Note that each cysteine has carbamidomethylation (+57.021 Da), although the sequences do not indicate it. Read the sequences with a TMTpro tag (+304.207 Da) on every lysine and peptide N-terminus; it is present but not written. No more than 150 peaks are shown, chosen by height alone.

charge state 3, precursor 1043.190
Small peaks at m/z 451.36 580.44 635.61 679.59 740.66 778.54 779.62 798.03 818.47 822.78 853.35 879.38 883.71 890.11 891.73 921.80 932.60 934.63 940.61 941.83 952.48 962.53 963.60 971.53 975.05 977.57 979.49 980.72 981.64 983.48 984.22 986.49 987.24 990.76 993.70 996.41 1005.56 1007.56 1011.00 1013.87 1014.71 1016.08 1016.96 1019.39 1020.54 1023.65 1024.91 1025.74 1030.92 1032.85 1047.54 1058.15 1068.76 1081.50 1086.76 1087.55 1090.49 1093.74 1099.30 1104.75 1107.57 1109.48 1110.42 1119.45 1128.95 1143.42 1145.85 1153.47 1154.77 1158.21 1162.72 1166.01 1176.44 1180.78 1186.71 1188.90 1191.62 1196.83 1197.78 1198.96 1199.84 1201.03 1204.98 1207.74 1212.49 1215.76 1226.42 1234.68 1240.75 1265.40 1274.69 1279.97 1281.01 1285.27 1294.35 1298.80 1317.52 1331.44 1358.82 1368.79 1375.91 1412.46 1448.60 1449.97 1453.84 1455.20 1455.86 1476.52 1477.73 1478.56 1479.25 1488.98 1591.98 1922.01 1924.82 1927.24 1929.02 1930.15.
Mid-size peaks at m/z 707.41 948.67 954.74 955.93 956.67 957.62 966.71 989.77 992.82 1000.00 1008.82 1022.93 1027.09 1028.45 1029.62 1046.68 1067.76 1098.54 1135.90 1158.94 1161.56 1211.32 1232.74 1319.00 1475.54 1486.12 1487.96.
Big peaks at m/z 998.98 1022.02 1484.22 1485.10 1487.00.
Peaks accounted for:
y9+ 932.60
y10+ +N 1046.68
y11+ +D 1161.56
y12+ +A 1232.74
y18++ 966.71
y21++ +ASF 1119.45
y23++ +AL 1211.32
b4+ 707.41
b5+ +A 778.54
b6+ +L 891.73
b7+ +A 962.53
b9+ +SF 1196.83
b15++ 948.67
b16++ +A 984.22
b18++ +DN 1098.54
y8-NH3+ 818.47
y10-NH3+ 1029.62
b7+ iso1 963.60
y10+ iso1 1047.54
y11+ iso1 1162.72
Interpretation: SVSEALASFNGNREEADNPNTGIGAFR, 90%
Mods: only the fixed ones; Monoisotopic mass: 3126.5291 Da; Cleavages seen: 9 of 26; Protein match: LIX1-like protein (LIX1L, Q8IVB5); Residues: 190-216; Protein's organism: Homo sapiens; Neutral mass: 3126.548 Da; Stretches of unproven order: S1-E4, S8-F9, N10-E15, P19-R27

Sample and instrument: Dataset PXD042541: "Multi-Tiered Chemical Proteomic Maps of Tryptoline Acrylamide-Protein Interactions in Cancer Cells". The sample under study is from Homo sapiens. Experimental condition: strain: Ramos; material: cells. Proteins were proteolysed with trypsin. The peptide ions were fragmented by CID. Fragment tolerance: 0.5 m/z.